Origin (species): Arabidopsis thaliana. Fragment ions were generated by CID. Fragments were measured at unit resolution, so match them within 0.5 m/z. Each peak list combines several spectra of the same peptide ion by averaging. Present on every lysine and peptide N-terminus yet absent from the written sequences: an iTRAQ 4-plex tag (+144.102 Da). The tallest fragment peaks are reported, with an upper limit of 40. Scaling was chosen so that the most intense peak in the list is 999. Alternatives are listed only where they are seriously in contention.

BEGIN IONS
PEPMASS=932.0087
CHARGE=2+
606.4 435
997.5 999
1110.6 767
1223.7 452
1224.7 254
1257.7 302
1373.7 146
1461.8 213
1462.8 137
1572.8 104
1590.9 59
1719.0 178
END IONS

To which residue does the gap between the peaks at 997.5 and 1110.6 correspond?
The gap comes to 113.1. The residue that fits is leucine or isoleucine (L/I), residue mass 113.1.

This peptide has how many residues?
Residue count: 13.

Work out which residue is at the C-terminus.
That is lysine (K).

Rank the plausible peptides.
EQHTLIIYDDLSK [0.99]

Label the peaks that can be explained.
606.4 = y4; 997.5 = y7; 1110.6 = y8; 1223.7 = y9; 1224.7 = y9 iso1; 1257.7 = b9; 1461.8 = y11; 1462.8 = y11 iso1; 1572.8 = b12 or y12-NH3

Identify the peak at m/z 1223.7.
The peak at m/z 1223.7 is assigned to y9, which represents the last 9 residues (LIIYDDLSK), charge 1+.

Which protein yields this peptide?
ATP synthase subunit alpha, chloroplastic (atpA, P56757), residues 254 to 266.